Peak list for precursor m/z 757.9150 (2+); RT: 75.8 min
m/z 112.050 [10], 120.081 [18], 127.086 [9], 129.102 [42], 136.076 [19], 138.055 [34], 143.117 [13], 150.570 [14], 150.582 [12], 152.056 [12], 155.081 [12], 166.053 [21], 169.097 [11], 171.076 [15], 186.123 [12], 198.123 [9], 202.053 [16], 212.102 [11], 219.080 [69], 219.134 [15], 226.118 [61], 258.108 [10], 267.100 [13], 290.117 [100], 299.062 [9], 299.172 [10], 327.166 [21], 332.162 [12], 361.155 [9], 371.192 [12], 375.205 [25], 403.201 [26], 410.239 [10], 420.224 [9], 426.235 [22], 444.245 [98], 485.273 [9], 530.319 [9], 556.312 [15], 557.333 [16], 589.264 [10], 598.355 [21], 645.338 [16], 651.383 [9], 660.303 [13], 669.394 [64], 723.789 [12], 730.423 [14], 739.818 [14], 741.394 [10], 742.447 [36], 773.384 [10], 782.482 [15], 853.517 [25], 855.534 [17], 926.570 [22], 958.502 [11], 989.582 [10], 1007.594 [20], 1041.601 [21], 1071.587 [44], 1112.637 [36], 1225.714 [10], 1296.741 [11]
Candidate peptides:
1. AM(+15.99)AIADALGKIPQTV [0.99]
Modified residues: oxidation on M2 | Monoisotopic mass: 1513.8174 Da | Mass error: -1.3 ppm | Explained intensity: 58% | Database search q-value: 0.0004 | Neutral mass: 1513.815 Da
Assignments: 290.117 = b3, 444.245 = y4, 219.080 = b2, 226.118 = b3-CH4SO, 1071.587 = b11, 1112.637 = y11, 742.447 = y7, 403.201 = b4, 375.205 = a4, 426.235 = y4-H2O, 926.570 = y9, 327.166 = internal-PQT, 1041.601 = y10, 1007.594 = b11-CH4SO, 855.534 = y8, 557.333 = y5, 219.134 = y2, 660.303 = b7, 371.192 = internal-AIAD, 186.123 = internal-GK, 332.162 = internal-M(+15.99)AI, 155.081 = b2-CH4SO, 958.502 = b10, 1296.741 = y13, 773.384 = b8, 589.264 = b6, 410.239 = b5-CH4SO, 1225.714 = y12, 258.108 = internal-ADA

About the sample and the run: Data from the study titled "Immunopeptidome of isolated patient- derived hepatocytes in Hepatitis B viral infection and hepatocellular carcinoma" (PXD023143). The sample under study is from Homo sapiens. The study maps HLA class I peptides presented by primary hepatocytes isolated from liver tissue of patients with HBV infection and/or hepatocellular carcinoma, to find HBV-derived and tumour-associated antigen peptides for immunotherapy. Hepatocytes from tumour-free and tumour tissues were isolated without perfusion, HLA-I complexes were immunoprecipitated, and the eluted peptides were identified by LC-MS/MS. Sample conditions: extract: HLA-I bound peptides (immunoprecipitation). Undigested sample; no protease applied. Fragment spectra were generated by HCD and measured on Orbitrap Fusion Lumos.